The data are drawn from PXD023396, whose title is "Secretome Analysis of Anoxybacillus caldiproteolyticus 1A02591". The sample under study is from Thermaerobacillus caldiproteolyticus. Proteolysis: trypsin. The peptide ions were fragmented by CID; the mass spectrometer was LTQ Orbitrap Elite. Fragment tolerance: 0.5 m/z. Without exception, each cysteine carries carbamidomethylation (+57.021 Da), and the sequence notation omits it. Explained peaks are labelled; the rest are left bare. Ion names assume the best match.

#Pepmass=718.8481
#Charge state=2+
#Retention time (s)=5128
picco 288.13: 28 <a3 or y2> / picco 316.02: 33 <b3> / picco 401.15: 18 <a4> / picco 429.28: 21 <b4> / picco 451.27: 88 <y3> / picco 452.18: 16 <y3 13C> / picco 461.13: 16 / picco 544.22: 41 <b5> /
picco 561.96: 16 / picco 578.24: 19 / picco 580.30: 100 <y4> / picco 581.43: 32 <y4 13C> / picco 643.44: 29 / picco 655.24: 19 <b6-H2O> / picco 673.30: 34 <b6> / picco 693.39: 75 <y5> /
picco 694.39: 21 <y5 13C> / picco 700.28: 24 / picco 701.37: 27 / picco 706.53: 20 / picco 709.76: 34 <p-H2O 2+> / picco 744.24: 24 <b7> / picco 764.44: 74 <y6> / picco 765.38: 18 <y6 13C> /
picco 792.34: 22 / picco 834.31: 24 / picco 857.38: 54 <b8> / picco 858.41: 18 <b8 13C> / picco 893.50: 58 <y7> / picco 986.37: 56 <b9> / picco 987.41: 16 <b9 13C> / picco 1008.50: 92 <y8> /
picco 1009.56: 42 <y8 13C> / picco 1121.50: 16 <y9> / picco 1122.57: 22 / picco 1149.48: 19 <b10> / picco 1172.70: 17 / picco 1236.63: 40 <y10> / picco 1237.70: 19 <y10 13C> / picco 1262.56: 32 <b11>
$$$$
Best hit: AEDLDEALEYIR [0.99]
PTMs: none | Formula: C62H97N15O24 | Monoisotopic mass: 1435.6831 Da | Error: -1.0 ppm | Bond coverage: 10 of 11 | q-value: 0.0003 | Precursor neutral mass: 1435.682 Da